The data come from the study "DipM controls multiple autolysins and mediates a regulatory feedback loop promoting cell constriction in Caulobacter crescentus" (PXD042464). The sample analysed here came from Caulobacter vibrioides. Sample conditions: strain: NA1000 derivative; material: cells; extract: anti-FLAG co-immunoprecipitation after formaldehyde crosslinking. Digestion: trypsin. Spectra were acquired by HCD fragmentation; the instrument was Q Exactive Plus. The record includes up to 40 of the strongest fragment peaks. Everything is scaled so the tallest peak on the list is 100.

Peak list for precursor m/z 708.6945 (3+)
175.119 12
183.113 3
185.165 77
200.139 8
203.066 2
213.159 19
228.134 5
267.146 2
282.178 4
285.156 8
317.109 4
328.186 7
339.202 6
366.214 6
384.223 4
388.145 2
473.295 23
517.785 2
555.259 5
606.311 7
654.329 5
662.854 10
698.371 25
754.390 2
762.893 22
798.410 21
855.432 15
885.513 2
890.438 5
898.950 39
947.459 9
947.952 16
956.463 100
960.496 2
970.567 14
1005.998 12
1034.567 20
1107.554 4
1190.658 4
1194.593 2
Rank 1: LVDSNAEALSFFELDAARR, confident
Molecular formula: C93H146N26O31; Precursor mass error: -1.4 ppm; Share of listed intensity explained: 81%; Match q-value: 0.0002; From protein: Soluble lytic murein transglycosylase SdpA (sdpA, A0A0H3C7P1); Position in protein: 94-112; Observed mass: 2123.062 Da
Assigned peaks: y(1) = 175.119 | y(4) = 473.295 | y(10)^2 = 606.311 | y(11)^2 = 662.854 | y(12)^2 = 698.371 | y(13)^2 = 762.893 | y(14)^2 = 798.410 | y(15)^2 = 855.432 | y(16)^2 = 898.950 | y(17)^2 = 956.463 | y(18)^2 = 1005.998 | b(2) = 213.159 | b(3) = 328.186 | y(8)-17 = 960.496 | y(9)-17 = 1107.554 | y(10)-17 = 1194.593 | y(16)-17^2 = 890.438 | y(17)-18^2 = 947.459 | y(17)-17^2 = 947.952 | a(2) = 185.165 | int(DS) = 203.066 | int(DSN) = 317.109 | int(DSNA) = 388.145